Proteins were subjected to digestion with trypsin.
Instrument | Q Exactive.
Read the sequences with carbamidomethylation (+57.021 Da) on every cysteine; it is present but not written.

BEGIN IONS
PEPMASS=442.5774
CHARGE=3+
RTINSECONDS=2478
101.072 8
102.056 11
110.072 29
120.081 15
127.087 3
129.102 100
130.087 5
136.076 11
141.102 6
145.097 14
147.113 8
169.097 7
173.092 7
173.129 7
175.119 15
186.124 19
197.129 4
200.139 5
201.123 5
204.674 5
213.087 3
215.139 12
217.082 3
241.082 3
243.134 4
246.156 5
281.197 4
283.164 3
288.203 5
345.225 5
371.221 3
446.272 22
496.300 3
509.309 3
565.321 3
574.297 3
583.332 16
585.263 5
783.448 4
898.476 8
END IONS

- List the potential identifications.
  GKLEDSLHTVAR
How sure: 99%

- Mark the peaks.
  102.056 = imm(E) | 110.072 = imm(H) | 141.102 = b3-H2O(2+) | 169.097 = b2-NH3 | 175.119 = y1 | 186.124 = b2 | 246.156 = y2 | 281.197 = b3-H2O | 283.164 = y5-H2O(2+) | 345.225 = y3 | 446.272 = y4 | 565.321 = y5-H2O | 583.332 = y5 | 783.448 = y7 | 898.476 = y8

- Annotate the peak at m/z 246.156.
  The ion observed at m/z 246.156 is y2. It represents the last 2 residues (AR), charge 1+.

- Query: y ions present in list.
  y1, y2, y3, y4, y5, y7 and y8.